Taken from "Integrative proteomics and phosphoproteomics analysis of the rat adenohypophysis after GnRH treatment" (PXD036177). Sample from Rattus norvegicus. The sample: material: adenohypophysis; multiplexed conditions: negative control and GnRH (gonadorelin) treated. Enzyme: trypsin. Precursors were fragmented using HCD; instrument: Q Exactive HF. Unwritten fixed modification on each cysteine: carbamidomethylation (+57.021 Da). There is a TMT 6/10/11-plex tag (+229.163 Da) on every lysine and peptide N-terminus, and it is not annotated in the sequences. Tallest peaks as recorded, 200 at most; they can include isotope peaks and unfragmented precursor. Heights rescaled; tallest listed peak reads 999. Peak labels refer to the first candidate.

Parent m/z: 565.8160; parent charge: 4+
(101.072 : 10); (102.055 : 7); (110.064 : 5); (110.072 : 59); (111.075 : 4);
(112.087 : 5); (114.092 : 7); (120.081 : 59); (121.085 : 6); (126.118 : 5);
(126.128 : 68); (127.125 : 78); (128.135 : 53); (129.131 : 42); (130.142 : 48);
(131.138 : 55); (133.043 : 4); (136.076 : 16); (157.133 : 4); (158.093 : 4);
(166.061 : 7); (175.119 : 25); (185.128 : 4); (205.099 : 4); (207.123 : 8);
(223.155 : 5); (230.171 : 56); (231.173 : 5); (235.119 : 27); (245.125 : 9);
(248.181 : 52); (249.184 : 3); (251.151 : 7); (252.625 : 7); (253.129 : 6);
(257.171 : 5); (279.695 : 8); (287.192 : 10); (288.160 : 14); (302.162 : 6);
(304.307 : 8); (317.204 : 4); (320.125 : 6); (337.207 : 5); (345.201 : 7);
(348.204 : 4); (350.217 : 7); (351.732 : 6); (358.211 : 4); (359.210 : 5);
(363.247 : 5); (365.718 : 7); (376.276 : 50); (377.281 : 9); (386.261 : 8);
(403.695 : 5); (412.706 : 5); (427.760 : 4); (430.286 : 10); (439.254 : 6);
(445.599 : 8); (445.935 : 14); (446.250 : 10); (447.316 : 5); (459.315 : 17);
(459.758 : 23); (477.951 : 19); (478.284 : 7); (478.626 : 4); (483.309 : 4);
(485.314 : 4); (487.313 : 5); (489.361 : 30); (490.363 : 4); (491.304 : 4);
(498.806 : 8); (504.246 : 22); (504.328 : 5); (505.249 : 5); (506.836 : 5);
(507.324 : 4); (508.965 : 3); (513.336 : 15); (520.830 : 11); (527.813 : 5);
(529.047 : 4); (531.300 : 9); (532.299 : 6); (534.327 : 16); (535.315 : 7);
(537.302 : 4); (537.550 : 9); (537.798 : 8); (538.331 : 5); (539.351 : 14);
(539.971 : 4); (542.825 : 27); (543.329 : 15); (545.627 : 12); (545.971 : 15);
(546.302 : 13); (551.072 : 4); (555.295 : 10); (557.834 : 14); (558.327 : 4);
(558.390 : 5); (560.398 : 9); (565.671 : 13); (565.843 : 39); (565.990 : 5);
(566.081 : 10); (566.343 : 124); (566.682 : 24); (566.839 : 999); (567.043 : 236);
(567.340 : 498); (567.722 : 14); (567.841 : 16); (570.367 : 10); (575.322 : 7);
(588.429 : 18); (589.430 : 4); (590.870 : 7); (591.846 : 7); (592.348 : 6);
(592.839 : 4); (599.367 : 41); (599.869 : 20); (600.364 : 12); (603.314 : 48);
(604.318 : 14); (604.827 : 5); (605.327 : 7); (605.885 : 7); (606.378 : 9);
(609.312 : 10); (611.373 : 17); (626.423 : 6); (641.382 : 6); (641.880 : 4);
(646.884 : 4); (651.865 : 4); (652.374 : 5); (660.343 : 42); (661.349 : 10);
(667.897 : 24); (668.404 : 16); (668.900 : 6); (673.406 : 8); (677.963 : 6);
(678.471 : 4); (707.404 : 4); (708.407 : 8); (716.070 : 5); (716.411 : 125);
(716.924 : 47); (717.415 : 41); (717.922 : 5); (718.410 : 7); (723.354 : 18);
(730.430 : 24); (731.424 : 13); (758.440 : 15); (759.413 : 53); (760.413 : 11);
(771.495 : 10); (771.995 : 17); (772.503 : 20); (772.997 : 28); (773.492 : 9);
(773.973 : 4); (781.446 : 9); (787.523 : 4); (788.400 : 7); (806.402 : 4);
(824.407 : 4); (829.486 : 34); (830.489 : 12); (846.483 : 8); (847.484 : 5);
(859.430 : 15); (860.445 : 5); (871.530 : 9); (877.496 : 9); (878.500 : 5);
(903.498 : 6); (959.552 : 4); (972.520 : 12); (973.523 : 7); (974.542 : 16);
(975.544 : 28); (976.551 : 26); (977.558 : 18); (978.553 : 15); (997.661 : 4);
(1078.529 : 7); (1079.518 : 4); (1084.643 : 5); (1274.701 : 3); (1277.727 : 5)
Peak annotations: 376.276 is y1 +K, 513.336 is y2 +H, 257.171 is y2 2+, 626.423 is y3 +L, 498.806 is y6 2+ +LEQ, 534.327 is y7 2+ +A, 590.870 is y8 2+ +L, 359.210 is b1 +E, 446.250 is b2 +S, 609.312 is b3 +Y, 723.354 is b4 +N, 824.407 is b5 +T, 806.402 is b5-H2O, 101.072 is immonium Q, 102.055 is immonium E, 110.072 is immonium H, 136.076 is immonium Y, 230.171 is cleaved tag, 126.118 is reporter, 126.128 is reporter, 127.125 is reporter, 128.135 is reporter, 129.131 is reporter, 130.142 is reporter, 131.138 is reporter, 111.075 is immonium H M+1, 231.173 is cleaved tag M+1, 377.281 is y1 M+1
Top hit: ESYNTQQLALEQLHK
How sure: high, 90%
Cleavages seen: 11 of 14